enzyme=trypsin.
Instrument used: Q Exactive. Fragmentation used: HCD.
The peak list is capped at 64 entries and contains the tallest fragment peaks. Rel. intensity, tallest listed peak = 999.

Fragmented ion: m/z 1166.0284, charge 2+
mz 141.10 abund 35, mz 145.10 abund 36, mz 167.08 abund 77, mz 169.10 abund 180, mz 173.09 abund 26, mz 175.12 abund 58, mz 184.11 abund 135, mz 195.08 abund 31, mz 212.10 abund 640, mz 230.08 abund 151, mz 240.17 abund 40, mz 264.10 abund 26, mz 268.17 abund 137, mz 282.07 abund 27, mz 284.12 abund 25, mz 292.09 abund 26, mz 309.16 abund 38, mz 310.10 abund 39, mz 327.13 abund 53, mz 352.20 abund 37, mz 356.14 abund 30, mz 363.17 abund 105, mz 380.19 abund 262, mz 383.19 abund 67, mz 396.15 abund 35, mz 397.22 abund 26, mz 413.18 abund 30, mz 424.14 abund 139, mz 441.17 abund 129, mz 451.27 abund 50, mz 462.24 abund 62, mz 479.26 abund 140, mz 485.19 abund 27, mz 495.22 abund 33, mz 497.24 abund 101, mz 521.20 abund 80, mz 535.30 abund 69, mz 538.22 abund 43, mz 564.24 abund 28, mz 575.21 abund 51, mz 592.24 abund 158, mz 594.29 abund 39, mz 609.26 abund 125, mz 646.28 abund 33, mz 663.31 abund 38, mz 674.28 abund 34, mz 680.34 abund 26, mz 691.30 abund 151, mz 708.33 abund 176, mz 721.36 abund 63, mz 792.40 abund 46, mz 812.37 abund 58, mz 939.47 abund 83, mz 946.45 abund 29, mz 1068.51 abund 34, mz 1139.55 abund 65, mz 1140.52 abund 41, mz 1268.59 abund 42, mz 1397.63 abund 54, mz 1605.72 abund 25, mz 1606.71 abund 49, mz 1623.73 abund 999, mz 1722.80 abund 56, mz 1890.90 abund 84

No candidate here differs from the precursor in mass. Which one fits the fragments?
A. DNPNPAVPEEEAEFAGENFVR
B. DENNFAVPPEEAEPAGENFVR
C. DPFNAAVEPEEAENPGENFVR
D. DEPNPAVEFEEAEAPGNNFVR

DNPNPAVPEEEAEFAGENFVR, candidate A. Matched b and y ions stand at 19 for A, 4 for B, 3 for C and 2 for D.

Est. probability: 98%
Fragment ions: 175.12 y1 | 535.30 y4 | 721.36 y6 | 792.40 y7 | 939.47 y8 | 1068.51 y9 | 1139.55 y10 | 1268.59 y11 | 1397.63 y12 | 1623.73 y14 | 812.37 y14(2+) | 1722.80 y15 | 1890.90 y17 | 230.08 b2 | 327.13 b3 | 441.17 b4 | 538.22 b5 | 609.26 b6 | 708.33 b7 | 1605.72 y14-H2O | 1606.71 y14-NH3 | 310.10 b3-NH3 | 424.14 b4-NH3 | 521.20 b5-NH3 | 592.24 b6-NH3 | 691.30 b7-NH3 | 413.18 a4 | 680.34 a7 | 141.10 PA-CO internal | 169.10 PA internal | 184.11 NP-CO internal | 212.10 NP internal | 268.17 PAV internal | 309.16 PNP internal | 356.14 PEE internal | 380.19 PNPA internal | 479.26 PNPAV internal | 485.19 PEEE internal